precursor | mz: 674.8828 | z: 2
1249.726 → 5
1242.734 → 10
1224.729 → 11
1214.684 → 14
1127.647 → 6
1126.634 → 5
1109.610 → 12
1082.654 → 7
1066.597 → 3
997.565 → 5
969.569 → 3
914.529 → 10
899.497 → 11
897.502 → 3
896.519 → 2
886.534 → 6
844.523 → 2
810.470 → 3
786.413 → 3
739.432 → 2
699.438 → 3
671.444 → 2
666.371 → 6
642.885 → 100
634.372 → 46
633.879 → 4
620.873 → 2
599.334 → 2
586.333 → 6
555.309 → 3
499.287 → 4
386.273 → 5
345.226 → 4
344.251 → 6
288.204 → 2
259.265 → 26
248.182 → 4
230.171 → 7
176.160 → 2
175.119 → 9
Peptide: (tmt)-RIAEGASM(ox)LR [fairly confident, 90%]
Modified residues: a TMT 6/10/11-plex tag on the N-terminus and oxidation on M8
Molecular formula: C53[13C]4H102N17[15N]O17S
Theoretical neutral mass: 1347.7496 Da
Share of listed intensity explained: 51%
Bonds covered: 5 of 9
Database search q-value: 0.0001
From protein: Pyridoxal 5'-phosphate synthase subunit PdxS (pdxS, P37527)
Residues: 138-147
Taxon: Bacillus subtilis
Measured neutral mass: 1347.751 Da
Stretches of unproven order: I2-E4, G5-S7
Ions assigned: 175.119 is y1 +R, 288.204 is y2 +L, 386.273 is b1 +(tmt)-R, 699.438 is b4 +IAE, 914.529 is b7 +GAS, 586.333 is y6-CH4SO, 786.413 is y8-CH4SO, 899.497 is y9-CH4SO, 739.432 is b5-NH3, 810.470 is b6-NH3, 896.519 is b7-H2O, 897.502 is b7-NH3, 997.565 is b8-CH4SO, 671.444 is a4, 886.534 is a7, 642.885 is parent-CH4SO^2+, 666.371 is parent-NH3^2+, 230.171 is tag ion

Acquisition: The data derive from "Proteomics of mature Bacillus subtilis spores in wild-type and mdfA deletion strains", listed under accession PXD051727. This sample is of Bacillus subtilis PY79 origin. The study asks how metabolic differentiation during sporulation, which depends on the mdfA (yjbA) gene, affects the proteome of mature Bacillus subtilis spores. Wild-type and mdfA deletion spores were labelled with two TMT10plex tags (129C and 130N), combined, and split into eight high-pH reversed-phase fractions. Sample details: strain: PY79; material: mature spores; extract: high pH reversed-phase peptide fraction; fraction: 4. Proteolysis was carried out with trypsin. The spectra were recorded on Orbitrap Fusion.